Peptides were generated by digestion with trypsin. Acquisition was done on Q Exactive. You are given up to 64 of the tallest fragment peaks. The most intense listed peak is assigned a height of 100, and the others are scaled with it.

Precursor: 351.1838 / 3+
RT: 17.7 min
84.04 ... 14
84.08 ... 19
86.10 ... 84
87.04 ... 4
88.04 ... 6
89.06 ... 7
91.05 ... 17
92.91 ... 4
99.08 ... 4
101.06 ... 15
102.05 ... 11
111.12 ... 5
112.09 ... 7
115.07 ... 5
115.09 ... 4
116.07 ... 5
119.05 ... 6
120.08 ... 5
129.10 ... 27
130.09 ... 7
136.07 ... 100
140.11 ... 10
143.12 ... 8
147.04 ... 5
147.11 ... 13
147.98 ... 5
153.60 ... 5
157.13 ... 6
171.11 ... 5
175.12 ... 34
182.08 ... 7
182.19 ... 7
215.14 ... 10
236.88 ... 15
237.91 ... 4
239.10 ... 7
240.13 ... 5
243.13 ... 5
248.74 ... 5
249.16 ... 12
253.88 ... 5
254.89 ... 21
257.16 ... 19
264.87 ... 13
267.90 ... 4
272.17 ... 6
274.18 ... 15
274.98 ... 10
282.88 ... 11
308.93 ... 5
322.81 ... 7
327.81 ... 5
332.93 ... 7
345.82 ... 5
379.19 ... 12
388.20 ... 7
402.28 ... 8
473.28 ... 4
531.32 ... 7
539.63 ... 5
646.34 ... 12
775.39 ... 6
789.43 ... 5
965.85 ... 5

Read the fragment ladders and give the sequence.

The neutral mass of the precursor (m/z 351.1838, 3+) is 1050.530 Da.

We read the y series from the C-terminus, starting from water plus a proton (19.018):
y1 175.12: +156.10 = R
y2 274.18: +99.06 = V
y3 402.28: +128.10 = K
y4 531.32: +129.04 = E
y5 646.34: +115.02 = D
y6 775.39: +129.05 = E
The whole peptide (MH+) lies 276.15 above the last y ion, matching a gap that may be L/I + Y (this step gives no order)

Together the steps give (276.15 Da)EDEKVR, with each open stretch written as its mass.

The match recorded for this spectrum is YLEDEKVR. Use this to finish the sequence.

- YL: calculated 276.147, observed 276.15
Whole peptide: calculated 1050.535 Da, measured 1050.530.

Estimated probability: 99%
Matched peaks: 84.04 is E-18 immonium, 84.08 is K-17 immonium, 86.10 is L/I immonium, 88.04 is D immonium, 102.05 is E immonium, 112.09 is R-17 immonium, 136.07 is Y immonium, 175.12 is y1, 215.14 is internal-LE-28, 243.13 is internal-LE, 249.16 is a2, 257.16 is y2-17, 274.18 is y2, 379.19 is y6-18(2+), 388.20 is y6(2+), 402.28 is y3, 531.32 is y4, 646.34 is y5, 775.39 is y6